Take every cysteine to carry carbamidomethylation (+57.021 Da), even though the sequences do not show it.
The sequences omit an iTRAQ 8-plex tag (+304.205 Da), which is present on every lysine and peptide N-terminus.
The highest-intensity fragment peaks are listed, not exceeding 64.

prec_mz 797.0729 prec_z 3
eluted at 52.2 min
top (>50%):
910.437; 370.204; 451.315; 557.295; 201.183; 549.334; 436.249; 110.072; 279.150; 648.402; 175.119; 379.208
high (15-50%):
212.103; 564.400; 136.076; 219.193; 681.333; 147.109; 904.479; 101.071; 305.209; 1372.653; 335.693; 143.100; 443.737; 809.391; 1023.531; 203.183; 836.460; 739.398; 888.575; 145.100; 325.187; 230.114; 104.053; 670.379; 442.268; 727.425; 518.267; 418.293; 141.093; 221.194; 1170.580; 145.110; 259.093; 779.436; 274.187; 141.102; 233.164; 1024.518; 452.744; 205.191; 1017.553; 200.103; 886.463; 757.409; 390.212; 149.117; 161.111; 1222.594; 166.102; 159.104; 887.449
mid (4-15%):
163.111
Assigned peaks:
175.119,y1 +R
390.212,y4 +SGA
518.267,y5 +Q
681.333,y6 +Y
809.391,y7 +Q
910.437,y8 +T
1023.531,y9 +I
1170.580,y10 +F
1372.653,y12 +DS
442.268,b1 +H
557.295,b2 +D
279.150,b2++
757.409,b4 +VT
379.208,b4++
904.479,b5 +F
452.744,b5++
1017.553,b6 +I
739.398,b4-H2O
370.204,b4-H2O++
886.463,b5-H2O
443.737,b5-H2O++
212.103,int TQ-H2O
230.114,int TQ
101.071,imm. Q
110.072,imm. H
136.076,imm. Y
Candidate sequences:
#1 HDVTFIDSFITQYQSGAR (98%)
PTMs: only the fixed ones
Theoretical neutral mass: 2388.2017 Da
Precursor error: -2.0 ppm
Share of listed intensity explained: 47%
Protein match: Protein arginine methyltransferase NDUFAF7 (PCOR1329_LOCUS60800, A0ABN9VTM7)

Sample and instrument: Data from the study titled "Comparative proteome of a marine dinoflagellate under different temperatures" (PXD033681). The sample was prepared from Prorocentrum donghaiense. Recorded for this sample: material: cells; medium: K medium in filtered seawater (30 psu); itraq mix: 19, 22, 25 and 28 °C, two biological replicates each. Protease used: trypsin. Instrument = Q Exactive; fragmentation = HCD.